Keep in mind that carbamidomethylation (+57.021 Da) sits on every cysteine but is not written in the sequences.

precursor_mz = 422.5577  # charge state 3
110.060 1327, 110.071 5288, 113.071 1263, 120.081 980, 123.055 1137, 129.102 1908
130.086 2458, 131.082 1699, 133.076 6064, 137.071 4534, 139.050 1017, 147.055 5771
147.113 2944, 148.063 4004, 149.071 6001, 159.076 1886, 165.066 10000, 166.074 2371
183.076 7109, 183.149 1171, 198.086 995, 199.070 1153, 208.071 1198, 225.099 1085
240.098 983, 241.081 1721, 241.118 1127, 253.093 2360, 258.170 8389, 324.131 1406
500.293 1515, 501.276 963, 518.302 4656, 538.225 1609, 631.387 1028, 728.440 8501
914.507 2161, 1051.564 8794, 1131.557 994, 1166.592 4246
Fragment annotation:
147.113,y1 +K
518.302,y5
631.387,y6 +I
728.440,y7 +P
914.507,y9 +GE
1051.564,y10 +H
1166.592,y11 +D
538.225,b5
129.102,y1-H2O
130.086,y1-NH3
500.293,y5-H2O
501.276,y5-NH3
324.131,HGE internal
110.071,imm H
Likeliest peptide: VDHGEPIGRGTK (confidence 99%)
Modified residues: none; Precursor error: -0.9 ppm; Matched intensity: 38%; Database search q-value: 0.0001; Taxon: Danio rerio

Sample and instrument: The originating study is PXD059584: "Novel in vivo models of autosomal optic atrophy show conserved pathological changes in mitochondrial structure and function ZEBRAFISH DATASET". The material is from Danio rerio. The study tests how loss of Opa1, the gene behind autosomal optic atrophy, affects mitochondrial proteins in vivo, using zebrafish opa1 crispant larvae. Heads of opa1 crispant and buffer-injected control larvae at about 123 hours post fertilisation were compared by label-free proteomics. Experimental condition: material: larval heads. Digestion was done with trypsin. Measurements were performed with Q Exactive as the instrument. Peaks come from MaxQuant's processed lists, in which most multiply charged fragments are given as 1+.